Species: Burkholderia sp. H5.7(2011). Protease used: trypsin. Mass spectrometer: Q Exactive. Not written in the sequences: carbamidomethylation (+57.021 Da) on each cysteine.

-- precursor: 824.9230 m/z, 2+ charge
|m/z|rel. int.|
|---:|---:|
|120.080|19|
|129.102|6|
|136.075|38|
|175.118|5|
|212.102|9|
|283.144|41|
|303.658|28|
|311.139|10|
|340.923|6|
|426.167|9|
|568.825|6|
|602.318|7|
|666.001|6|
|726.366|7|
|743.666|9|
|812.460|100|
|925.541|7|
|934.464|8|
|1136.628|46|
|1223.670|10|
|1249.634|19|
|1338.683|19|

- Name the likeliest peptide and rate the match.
  YFDSPNLPLGELQR, probability 0.99

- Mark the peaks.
  175.118: y(1)
602.318: y(5)
812.460: y(7)
925.541: y(8)
1136.628: y(10)
568.825: y(10) 2+
1223.670: y(11)
1338.683: y(12)
311.139: b(2)
426.167: b(3)
283.144: a(2)
212.102: internal PN
120.080: Imm-F
136.075: Imm-Y

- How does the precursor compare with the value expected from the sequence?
  We calculate m/z 824.9201, so the error is +3.5 ppm.

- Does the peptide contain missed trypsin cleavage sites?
  No.